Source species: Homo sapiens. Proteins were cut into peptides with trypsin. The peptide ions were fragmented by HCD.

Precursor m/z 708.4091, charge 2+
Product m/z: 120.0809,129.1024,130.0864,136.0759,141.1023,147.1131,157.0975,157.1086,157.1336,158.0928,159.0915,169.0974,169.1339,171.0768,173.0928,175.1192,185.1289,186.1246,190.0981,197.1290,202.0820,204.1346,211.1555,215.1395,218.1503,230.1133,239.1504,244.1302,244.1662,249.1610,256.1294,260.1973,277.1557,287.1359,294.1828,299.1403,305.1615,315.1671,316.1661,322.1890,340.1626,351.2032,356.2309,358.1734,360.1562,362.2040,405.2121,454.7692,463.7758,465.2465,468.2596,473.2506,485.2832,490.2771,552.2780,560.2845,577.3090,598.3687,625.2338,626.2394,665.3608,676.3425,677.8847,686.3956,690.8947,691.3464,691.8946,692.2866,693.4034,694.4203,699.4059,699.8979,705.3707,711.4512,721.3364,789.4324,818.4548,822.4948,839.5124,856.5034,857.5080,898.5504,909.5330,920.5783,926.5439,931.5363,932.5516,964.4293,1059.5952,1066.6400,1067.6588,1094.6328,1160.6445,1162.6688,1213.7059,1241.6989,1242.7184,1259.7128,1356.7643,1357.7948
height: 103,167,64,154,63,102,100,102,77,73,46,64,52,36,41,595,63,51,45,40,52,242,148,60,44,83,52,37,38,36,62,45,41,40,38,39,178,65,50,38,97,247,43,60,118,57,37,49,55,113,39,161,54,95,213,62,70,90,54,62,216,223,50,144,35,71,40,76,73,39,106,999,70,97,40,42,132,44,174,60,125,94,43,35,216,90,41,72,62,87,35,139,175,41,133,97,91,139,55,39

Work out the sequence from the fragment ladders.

A neutral mass of 1414.804 Da follows from the precursor at m/z 708.4091 with charge 2+.

y ions in order from the C-terminus, measured from water plus a proton (19.018):
y1 175.1192: +156.1014 = R
y2 322.1890: +147.0698 = F
y4 490.2771: +168.0881 = a gap (could be A + P, in either order)
y5 577.3090: +87.0319 = S
y6 705.3707: +128.0617 = Q
y7 818.4548: +113.0841 = L/I
y8 931.5363: +113.0815 = L/I
y9 1059.5952: +128.0589 = Q
y10 1160.6445: +101.0493 = T
y11 1259.7128: +99.0683 = V
Taking the last y ion from MH+ leaves 156.10 = R

From a start of one proton (1.007), the b ions read from the N-terminal end:
b ion 485.2832: +484.2759 = unidentified residues
b ion 598.3687: +113.0855 = L/I
b ion 711.4512: +113.0825 = L/I
b ion 839.5124: +128.0612 = Q
b ion 926.5439: +87.0315 = S
b ion 1094.6328: +168.0889 = a gap (could be A + P, in either order)
b ion 1241.6989: +147.0661 = F
Mass difference, last b ion to MH+ minus H2O: 156.10 = R

From these steps alone: RVTQLLQS{168.0889}FR. Leu and Ile weigh the same, so both are written L.

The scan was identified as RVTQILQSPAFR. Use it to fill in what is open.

168.0889 = PA (calculated 168.090)
Its calculated mass is 1414.804 Da, and the precursor gives 1414.804.

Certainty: very high
Interpreted peaks: {"y1": 175.1192, "y2": 322.1890, "y4": 490.2771, "y5": 577.3090, "y6": 705.3707, "y7": 818.4548, "y8": 931.5363, "y9": 1059.5952, "y10": 1160.6445, "y11": 1259.7128, "b4": 485.2832, "b5": 598.3687, "b6": 711.4512, "b6^2": 356.2309, "b7": 839.5124, "b8": 926.5439, "b8^2": 463.7758, "b10": 1094.6328, "b11": 1241.6989, "y1-H2O": 157.1086, "y1-NH3": 158.0928, "y2-NH3": 305.1615, "y4-NH3": 473.2506, "y5-NH3": 560.2845, "b2-NH3": 239.1504, "b4-NH3": 468.2596, "b6-NH3": 694.4203, "b8-H2O^2": 454.7692, "a8": 898.5504, "a10": 1066.6400, "a11": 1213.7059, "precursor-H2O^2": 699.4059, "precursor-NH3^2": 699.8979, "int. PA-CO": 141.1023, "int. PA": 169.0974, "int. TQ": 230.1133, "int. SPA": 256.1294, "int. PAF": 316.1661, "immonium F": 120.0809}